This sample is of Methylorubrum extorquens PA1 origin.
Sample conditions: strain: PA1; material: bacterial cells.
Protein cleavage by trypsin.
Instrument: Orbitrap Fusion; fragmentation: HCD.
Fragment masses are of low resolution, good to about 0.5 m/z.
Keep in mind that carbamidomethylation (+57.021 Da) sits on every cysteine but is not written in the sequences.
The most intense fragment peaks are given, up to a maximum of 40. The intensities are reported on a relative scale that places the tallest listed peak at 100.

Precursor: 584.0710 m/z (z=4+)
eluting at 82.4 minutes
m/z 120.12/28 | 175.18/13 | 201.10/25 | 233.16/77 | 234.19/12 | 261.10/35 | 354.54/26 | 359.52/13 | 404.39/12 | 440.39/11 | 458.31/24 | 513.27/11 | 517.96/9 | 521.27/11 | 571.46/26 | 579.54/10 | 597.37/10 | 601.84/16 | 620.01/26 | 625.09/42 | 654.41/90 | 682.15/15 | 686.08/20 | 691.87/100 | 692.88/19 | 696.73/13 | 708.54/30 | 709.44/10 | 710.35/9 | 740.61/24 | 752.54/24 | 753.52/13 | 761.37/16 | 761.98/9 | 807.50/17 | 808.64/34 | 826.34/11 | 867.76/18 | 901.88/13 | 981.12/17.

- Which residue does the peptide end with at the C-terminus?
  Residue: arginine (R).

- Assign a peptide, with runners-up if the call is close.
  {"IFISAGEHDLSENIVHLVIAR": "99%"}

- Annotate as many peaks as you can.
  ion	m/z
imm(F)	120.12
y1	175.18
a2	233.16
b2	261.10
y7++	404.39
y4-H2O	440.39
y4	458.31
y9++	517.96
y5	571.46
y17+++	625.09
y18+++	654.41
y19+++	691.87
y6	708.54
y6 isotope	709.44
y7	807.50
y14++	808.64
y16++	901.88

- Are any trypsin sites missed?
  Missed sites: 0.